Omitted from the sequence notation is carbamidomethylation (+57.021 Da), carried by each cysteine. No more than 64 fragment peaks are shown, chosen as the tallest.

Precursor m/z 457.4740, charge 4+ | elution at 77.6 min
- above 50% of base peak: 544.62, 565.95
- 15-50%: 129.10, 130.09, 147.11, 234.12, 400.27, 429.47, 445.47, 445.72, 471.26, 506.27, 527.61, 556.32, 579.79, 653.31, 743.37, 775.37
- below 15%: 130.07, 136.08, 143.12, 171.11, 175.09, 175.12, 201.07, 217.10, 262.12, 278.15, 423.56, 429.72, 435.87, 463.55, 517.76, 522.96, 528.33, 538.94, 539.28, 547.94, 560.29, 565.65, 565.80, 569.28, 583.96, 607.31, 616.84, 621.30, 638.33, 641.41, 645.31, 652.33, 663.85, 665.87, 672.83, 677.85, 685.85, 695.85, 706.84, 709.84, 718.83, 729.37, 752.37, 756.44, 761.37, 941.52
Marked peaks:
147.11	y1
278.15	y2
517.76	y8^2
527.61	y12^3
565.95	y13^3
645.31	b10^2
775.37	b12^2
129.10	y1-H2O
130.09	y1-NH3
136.08	imm(Y)
Candidates:
1) MDNYRIPRENM[Oxidation]LMK: 80%
2) M[Oxidation]DNYRIPRENMLMK: 15%
Observed mass: 1825.867 Da

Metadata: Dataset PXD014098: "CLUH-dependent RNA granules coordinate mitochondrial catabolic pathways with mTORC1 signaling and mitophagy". Source organism: Mus musculus. Conditions of this sample: material: primary hepatocytes; genotype: liver-specific Cluh knockout. The proteins underwent trypsin digestion. Instrument: Q Exactive; fragmentation: HCD.